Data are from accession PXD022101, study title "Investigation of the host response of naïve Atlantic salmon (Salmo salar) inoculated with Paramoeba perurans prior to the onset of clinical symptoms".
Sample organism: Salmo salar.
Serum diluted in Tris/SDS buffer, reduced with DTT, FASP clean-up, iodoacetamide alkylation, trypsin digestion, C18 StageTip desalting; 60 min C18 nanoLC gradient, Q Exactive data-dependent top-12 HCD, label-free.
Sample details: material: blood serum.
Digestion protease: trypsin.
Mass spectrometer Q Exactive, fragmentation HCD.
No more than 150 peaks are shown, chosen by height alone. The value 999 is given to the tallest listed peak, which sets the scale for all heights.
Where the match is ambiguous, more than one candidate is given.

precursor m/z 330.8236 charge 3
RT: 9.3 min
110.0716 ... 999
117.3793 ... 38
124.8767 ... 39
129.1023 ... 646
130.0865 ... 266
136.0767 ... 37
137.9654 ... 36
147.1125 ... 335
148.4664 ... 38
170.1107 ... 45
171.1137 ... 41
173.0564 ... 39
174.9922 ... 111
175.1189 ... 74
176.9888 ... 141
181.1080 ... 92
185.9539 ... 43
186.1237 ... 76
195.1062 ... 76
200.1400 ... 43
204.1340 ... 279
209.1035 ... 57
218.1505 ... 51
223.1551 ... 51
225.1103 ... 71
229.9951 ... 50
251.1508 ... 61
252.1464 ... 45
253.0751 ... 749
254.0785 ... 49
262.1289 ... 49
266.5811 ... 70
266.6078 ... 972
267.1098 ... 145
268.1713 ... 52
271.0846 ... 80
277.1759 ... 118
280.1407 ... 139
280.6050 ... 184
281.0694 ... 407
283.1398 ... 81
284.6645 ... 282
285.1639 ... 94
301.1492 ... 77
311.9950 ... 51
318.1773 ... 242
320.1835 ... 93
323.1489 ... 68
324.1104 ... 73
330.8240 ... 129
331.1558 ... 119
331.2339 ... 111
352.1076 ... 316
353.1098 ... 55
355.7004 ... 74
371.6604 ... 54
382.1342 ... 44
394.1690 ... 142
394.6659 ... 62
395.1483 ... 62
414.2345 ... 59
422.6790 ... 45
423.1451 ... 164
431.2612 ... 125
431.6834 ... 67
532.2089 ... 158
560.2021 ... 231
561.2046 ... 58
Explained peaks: y1 +K = 147.1125, y2 +G = 204.1340, y3 +N = 318.1773, y4 +L = 431.2612, y5++ +H = 284.6645, y6++ +A = 320.1835, y7++ +A = 355.7004, b2 +C[Pyro-carbamidomethyl]H = 281.0694, b3 +A = 352.1076, b4 +A = 423.1451, b5 +H = 560.2021, b5++ = 280.6050, b7++ +LN = 394.1690, b8++ +G = 422.6790, y1-H2O = 129.1023, y1-NH3 = 130.0865, y2-H2O = 186.1237, y3-NH3 = 301.1492, y4-NH3 = 414.2345, a2 = 253.0751, a3 = 324.1104, a4 = 395.1483, a5 = 532.2089, prec+++ = 330.8240, internal HA-CO = 181.1080, internal HA = 209.1035, internal HL-CO = 223.1551, internal HL = 251.1508, internal HAA = 280.1407, imm(H) = 110.0716, a2 isotope = 254.0785, y5++ isotope = 285.1639, prec+++ isotope = 331.1558, b3 isotope = 353.1098, b5 isotope = 561.2046
Potential peptides: {"C[Pyro-carbamidomethyl]HAAHLNGK": 0.75, "another sequence or form": 0.25}
Observed mass: 989.449 Da